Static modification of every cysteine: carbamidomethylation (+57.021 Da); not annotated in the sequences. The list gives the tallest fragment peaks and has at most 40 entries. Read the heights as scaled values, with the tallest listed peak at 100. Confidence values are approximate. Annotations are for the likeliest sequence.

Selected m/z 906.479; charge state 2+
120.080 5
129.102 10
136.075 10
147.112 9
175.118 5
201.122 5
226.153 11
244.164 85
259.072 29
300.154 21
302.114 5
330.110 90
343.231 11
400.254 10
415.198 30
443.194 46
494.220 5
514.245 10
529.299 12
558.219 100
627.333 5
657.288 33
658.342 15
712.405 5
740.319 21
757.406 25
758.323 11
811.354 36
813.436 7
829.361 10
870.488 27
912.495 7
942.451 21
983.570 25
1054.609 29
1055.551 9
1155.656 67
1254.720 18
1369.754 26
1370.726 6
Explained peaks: 147.112: y1, 244.164: y2, 343.231: y3, 400.254: y4, 529.299: y5, 658.342: y6, 757.406: y7, 870.488: y8, 983.570: y9, 1054.609: y10, 1155.656: y11, 1254.720: y12, 1369.754: y13, 259.072: b2, 330.110: b3, 443.194: b4, 558.219: b5, 657.288: b6, 942.451: b9, 129.102: y1-H2O, 226.153: y2-H2O, 494.220: b5-CH4SO, 740.319: b7-H2O, 811.354: b8-H2O, 302.114: a3, 415.198: a4, 201.122: int VT, 300.154: int ALD
Call: (-17.03)-QM(+15.99)ALDVTALLVEEGVPK
Probability correct: 0.99
Modifications: cyclisation to pyroglutamate on the N-terminus and oxidation on M2; Bond coverage: 15 of 16; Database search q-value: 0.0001

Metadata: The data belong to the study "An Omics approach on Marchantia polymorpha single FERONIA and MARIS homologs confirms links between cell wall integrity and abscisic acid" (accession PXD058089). Species: Marchantia polymorpha. Sample details: run type: fraction series; material: thallus with rhizoids; pooled conditions: Tak-1, Tak-2, Mpfer-1, Mpmri-1; extract: strong cation exchange fractionation; fraction: SCX fraction 5. The digesting enzyme was trypsin. Mass spectrometer Q Exactive Plus, fragmentation HCD.